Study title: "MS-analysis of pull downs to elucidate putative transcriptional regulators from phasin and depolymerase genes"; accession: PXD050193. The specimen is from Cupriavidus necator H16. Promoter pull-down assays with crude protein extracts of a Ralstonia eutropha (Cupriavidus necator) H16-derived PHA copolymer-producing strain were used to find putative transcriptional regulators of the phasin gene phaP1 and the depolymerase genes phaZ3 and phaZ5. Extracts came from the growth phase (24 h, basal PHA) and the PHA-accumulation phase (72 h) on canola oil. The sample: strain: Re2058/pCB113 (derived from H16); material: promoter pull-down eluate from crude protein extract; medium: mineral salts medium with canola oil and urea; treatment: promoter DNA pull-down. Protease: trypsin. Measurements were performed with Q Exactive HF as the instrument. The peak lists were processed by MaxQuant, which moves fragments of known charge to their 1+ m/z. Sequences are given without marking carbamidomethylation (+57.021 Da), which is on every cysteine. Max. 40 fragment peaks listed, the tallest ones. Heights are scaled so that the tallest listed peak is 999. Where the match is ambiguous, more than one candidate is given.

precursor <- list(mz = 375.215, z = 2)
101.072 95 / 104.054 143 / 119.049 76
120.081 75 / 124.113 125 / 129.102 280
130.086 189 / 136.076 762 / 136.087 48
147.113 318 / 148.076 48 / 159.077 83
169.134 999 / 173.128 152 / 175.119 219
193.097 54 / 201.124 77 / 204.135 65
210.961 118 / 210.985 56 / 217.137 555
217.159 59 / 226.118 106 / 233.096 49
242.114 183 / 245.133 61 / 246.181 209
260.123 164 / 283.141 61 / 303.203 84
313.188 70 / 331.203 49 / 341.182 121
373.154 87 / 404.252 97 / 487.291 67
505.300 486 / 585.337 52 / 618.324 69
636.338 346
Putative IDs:
- IMTGTVK 99%
Formula: C32H60N8O10S
Monoisotopic mass: 748.4153 Da
Explained intensity: 46%
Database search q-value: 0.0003
From protein: Transcription termination/antitermination protein NusA (nusA, Q0K9B8)
Location: 140-146
Residues the ladder does not order: G4-T5
Marked peaks:
a(2): 217.137
y(5): 505.300
y(6): 636.338
y(1): 147.113
y(1)-18: 129.102
y(2): 246.181
y(1)-17: 130.086
internal TGT-18: 242.114
internal TGT: 260.123
imm. M: 104.054
y(4): 404.252
y(6)-18: 618.324
y(5)-18: 487.291
b(2): 245.133